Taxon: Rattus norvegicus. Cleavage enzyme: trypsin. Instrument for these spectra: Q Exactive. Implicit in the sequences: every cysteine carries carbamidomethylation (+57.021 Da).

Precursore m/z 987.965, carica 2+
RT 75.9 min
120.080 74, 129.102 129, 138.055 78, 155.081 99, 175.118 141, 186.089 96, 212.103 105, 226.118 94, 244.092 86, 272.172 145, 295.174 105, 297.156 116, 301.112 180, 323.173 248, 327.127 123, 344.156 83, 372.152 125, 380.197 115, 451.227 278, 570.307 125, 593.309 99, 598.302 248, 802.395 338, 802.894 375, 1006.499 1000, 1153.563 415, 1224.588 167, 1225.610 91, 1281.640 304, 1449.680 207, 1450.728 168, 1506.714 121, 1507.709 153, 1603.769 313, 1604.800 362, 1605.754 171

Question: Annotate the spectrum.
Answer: y1 175.118, y2 272.172, y5 593.309, y10 1006.499, y11 1153.563, y12 1224.588, y13 1281.640, y16 1506.714, y17 1603.769, y17(2+) 802.395, b3 186.089, b4 301.112, b5 372.152, a5 344.156, int(PG) 155.081, int(APG) 226.118, int(GAD) 244.092, int(PAGA) 297.156, int(APGP) 323.173, int(PGPAGA) 451.227, immonium F 120.080, y17(2+) iso1 802.894, y16 iso1 1507.709

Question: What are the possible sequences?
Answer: GGADAPGPAGAFPSSAASFSPR (very high)

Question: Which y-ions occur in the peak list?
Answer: y1, y2, y5, y10, y11, y12, y13, y16 and y17.

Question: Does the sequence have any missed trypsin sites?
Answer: There are none.